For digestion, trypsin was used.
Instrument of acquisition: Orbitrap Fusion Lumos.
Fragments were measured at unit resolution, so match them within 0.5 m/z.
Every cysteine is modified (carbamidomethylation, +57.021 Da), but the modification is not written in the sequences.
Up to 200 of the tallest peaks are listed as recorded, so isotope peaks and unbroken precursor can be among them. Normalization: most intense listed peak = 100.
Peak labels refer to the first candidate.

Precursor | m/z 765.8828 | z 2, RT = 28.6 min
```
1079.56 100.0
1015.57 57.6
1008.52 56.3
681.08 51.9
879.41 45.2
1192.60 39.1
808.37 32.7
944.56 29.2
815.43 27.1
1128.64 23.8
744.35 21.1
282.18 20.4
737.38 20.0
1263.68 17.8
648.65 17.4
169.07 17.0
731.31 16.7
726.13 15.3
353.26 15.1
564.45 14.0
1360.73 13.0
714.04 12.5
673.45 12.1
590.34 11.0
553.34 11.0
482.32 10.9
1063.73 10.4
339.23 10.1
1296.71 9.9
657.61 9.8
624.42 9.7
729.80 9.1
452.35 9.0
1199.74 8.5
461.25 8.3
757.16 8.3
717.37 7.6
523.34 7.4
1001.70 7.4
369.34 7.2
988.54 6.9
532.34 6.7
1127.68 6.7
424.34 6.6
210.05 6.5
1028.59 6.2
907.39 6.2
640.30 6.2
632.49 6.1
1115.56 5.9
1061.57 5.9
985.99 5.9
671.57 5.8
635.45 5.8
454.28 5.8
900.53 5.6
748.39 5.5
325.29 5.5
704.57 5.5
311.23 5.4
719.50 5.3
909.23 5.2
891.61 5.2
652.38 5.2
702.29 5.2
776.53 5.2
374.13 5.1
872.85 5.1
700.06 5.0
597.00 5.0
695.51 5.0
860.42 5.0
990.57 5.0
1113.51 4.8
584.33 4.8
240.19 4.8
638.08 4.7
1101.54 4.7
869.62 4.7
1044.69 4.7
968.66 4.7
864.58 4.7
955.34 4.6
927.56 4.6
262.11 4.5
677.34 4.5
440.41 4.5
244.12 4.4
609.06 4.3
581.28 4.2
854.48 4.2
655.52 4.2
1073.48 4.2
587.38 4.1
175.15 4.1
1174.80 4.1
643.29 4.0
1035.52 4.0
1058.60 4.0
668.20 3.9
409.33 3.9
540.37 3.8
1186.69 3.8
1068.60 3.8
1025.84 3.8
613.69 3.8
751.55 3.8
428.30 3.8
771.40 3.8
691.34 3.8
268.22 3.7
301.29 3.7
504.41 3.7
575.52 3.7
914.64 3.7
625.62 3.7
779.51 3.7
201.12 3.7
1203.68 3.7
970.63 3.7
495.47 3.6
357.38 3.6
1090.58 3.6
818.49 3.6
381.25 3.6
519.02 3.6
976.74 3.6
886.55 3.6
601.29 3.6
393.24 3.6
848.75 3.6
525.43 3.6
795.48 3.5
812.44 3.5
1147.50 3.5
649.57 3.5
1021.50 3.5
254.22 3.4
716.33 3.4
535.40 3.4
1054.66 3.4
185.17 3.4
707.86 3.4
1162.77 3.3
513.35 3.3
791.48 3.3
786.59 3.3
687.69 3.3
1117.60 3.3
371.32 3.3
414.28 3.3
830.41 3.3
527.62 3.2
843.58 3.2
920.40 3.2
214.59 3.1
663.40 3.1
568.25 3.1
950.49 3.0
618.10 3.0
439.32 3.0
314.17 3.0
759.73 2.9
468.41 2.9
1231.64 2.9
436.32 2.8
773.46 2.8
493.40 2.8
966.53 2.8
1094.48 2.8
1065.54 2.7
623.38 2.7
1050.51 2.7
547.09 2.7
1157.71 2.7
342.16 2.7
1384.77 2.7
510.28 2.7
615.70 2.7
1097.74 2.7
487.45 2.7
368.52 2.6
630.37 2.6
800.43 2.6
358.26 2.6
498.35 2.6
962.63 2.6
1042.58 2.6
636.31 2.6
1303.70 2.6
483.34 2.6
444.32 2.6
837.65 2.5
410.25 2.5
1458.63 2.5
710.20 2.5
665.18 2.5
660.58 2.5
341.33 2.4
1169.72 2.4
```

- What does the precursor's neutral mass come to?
  By the relation M = (m/z − 1.00728) × 2, M is 1529.751 Da.

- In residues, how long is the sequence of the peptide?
  16 residues.

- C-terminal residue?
  Residue: arginine (R).

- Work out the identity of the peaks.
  {"175.15": "y1", "240.19": "a3", "268.22": "b3", "311.23": "a4", "339.23": "b4", "424.34": "a5", "444.32": "y5-NH3", "452.35": "b5", "461.25": "y5", "523.34": "b6", "590.34": "y6", "624.42": "a7", "652.38": "b7", "681.08": "y14^2+", "737.38": "y7", "757.16": "precursor-H2O^2+", "776.53": "b9-H2O", "808.37": "y8", "879.41": "y9", "1008.52": "y10", "1061.57": "y11-H2O", "1079.56": "y11", "1192.60": "y12", "1263.68": "y13", "1360.73": "y14"}

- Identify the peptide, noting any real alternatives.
  VAPAIAEAAM(+15.99)ESGAAR, probability 0.99

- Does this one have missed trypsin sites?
  It has none.

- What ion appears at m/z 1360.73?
  The signal at m/z 1360.73 corresponds to y14, namely the last 14 residues (PAIAEAAMESGAAR), charge 1+.

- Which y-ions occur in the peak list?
  y1, y5, y6, y7, y8, y9, y10, y11, y12, y13 and y14.

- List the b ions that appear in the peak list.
  b3, b4, b5, b6 and b7.